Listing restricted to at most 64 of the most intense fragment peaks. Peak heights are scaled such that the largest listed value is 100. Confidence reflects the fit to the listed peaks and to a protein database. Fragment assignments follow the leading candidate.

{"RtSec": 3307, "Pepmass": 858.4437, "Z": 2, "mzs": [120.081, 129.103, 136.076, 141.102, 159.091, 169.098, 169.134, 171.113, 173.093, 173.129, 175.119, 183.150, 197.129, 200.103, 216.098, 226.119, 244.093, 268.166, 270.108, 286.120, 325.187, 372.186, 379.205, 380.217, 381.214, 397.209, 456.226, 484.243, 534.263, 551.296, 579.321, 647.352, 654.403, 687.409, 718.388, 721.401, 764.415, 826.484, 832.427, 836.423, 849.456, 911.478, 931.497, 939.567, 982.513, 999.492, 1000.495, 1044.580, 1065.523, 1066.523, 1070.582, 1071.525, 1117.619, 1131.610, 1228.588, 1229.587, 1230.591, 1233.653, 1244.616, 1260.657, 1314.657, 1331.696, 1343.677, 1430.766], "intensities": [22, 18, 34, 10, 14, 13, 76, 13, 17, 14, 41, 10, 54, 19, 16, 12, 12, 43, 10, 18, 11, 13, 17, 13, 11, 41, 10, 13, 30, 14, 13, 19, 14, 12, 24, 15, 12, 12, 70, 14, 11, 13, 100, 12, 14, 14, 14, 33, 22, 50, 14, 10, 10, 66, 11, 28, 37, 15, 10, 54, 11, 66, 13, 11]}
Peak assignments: 175.12 y1 +R, 534.26 y5, 647.35 y6 +I, 718.39 y7 +A, 832.43 y8 +N, 931.50 y9 +V, 1044.58 y10 +I, 1131.61 y11 +S, 1260.66 y12 +E, 1331.70 y13 +A, 1430.77 y14 +V, 764.42 y15²⁺ +P, 286.12 b3 +GMP, 456.23 b5 +VA, 1314.66 y13-NH3, 268.17 int(PVA), 397.21 int(PVAE), 484.24 int(PVAES)
Putative IDs: {"GMPVAESIVNAINTSGR": "near certain, 99%"}
Mass error: +3.3 ppm
Protein match: Integral membrane export protein (FRAAL0423, Q0RTK0)
Position in protein: 271-287
Species: Frankia alni
Order taken from the database: G1-M2, N13-G16

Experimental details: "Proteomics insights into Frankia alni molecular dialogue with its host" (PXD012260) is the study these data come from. This one is from Frankia alni ACN14a. Experimental condition: strain: ACN14a. Proteolysis was carried out with trypsin. Instrument for these spectra: Q Exactive.